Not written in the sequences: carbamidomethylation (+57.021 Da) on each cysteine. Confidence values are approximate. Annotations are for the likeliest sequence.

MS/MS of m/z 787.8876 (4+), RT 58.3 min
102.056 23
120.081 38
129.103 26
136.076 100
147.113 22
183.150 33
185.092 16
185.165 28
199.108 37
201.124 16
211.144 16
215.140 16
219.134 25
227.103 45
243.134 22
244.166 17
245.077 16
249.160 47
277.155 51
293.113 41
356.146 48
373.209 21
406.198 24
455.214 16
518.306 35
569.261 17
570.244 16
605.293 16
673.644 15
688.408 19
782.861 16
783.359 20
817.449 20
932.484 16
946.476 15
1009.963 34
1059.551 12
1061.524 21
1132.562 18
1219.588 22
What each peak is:
m/z 102.056: imm(E)
m/z 129.103: y1-H2O
m/z 136.076: imm(Y)
m/z 147.113: y1
m/z 185.165: a2
m/z 356.146: PEE internal
m/z 455.214: PEEV internal
m/z 518.306: y4
m/z 570.244: PEEVD internal
m/z 605.293: b5
m/z 673.644: y18+++
m/z 688.408: y6
m/z 782.861: y14++
m/z 783.359: y14++ isotope
m/z 817.449: y7
m/z 932.484: y8
m/z 1009.963: y18++
m/z 1061.524: y9
m/z 1132.562: y10
m/z 1219.588: y11
Sequences that fit:
1. VLDNYLTTPLPEEVDETSAEDEGISQRK | fairly high
Chemical formula: C134H214N34O53
Error: +3.7 ppm
Bond coverage: 11 of 27
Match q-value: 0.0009
Protein: Chloride intracellular channel protein 1 (CLIC1, F6ZHQ5)
Taxon: Equus caballus
Observed mass: 3147.521 Da
Stretches of unproven order: V1-Y5, L6-L10, P11-V14, D15-T17, G23-I24, S25-R27

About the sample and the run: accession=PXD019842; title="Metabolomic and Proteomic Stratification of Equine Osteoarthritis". Source organism: Equus caballus. Sample conditions: material: synovial fluid; extract: ProteoMiner depleted. Enzyme: trypsin. Spectra were acquired on Q Exactive.